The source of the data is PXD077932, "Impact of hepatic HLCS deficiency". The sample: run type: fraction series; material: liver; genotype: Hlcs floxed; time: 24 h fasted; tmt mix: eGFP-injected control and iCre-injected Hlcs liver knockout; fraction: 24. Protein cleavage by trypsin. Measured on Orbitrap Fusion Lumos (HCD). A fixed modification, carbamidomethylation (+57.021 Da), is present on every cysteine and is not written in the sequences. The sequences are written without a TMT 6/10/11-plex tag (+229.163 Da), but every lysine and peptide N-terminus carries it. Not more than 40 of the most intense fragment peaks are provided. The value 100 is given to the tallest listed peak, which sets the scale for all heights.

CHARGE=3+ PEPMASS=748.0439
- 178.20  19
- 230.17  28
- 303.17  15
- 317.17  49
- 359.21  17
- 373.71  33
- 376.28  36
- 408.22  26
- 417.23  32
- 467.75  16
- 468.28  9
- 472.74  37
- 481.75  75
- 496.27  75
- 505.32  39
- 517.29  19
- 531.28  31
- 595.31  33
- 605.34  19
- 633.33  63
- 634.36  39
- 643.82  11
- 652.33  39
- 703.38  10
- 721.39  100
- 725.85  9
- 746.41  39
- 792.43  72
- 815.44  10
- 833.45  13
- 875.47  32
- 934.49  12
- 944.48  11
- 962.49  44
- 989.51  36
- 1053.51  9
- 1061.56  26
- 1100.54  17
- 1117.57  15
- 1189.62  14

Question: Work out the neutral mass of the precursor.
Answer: Result 2241.110 Da; calc: (m/z − 1.00728) × 3.

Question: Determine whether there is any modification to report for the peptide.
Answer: Yes, modified as follows: oxidation on M10.

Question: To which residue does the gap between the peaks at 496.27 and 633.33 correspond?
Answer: Taking the difference yields 137.06, in agreement with histidine (H), residue mass 137.06.

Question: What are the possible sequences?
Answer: EHHLSEVQNM(ox)ASEEK - almost certain

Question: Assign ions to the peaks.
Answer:
  230.17 cleaved tag
  317.17 b3++
  359.21 b1+
  373.71 b4++
  376.28 y1+
  408.22 b5-H2O++
  417.23 b5++
  468.28 a2+
  472.74 b6-H2O++
  481.75 b6++
  496.27 b2+
  505.32 y2+
  531.28 b7++
  595.31 b8++
  605.34 a3+
  633.33 b3+
  634.36 y3+
  643.82 b9-NH3++
  652.33 b9++
  703.38 y4-H2O+
  721.39 y4+
  725.85 b10++
  746.41 b4+
  792.43 y5+
  815.44 b5-H2O+
  833.45 b5+
  875.47 y6-CH4SO+
  934.49 a6+
  944.48 b6-H2O+
  962.49 b6+
  989.51 y7-CH4SO+
  1053.51 y7+
  1061.56 b7+
  1117.57 y8-CH4SO+
  1189.62 b8+